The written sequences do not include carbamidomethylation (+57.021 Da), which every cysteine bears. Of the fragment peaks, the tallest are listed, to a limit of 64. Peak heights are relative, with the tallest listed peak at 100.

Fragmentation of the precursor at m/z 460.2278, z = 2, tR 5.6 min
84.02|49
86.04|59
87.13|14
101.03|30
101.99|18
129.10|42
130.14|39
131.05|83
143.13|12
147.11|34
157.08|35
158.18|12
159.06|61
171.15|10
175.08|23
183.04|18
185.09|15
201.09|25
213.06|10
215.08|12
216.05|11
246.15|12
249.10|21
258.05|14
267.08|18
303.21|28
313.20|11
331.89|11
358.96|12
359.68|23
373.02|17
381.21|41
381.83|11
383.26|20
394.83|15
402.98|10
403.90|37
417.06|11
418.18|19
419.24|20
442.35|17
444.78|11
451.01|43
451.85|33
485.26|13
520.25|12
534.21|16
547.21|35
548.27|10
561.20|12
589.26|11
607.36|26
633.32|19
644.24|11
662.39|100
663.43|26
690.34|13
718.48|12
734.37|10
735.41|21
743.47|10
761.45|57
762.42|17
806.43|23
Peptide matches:
  SAVDEDRK (0.99)
Modified residues: none
Precursor mass error: +0.4 ppm
Matched intensity: 41%
Source protein: Cullin-2 (CUL2, Q13617)
Residues: 670-677
Organism: Homo sapiens
Observed mass: 918.441 Da
Stretches of unproven order: S1-A2
Peak labels: 129.10 -> y1-H2O; 131.05 -> a2; 147.11 -> y1; 159.06 -> b2; 258.05 -> b3; 303.21 -> y2; 331.89 -> y5++; 381.21 -> y6++; 418.18 -> y3; 451.01 -> prec-H2O++; 547.21 -> y4; 548.27 -> y4 isotope; 662.39 -> y5; 663.43 -> y5 isotope; 761.45 -> y6; 762.42 -> y6 isotope

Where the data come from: The sample derives from Homo sapiens. Peptides were produced with trypsin as the protease. Fragmentation was carried out by HCD, with Orbitrap Eclipse as the instrument. Fragment tolerance: 0.5 m/z.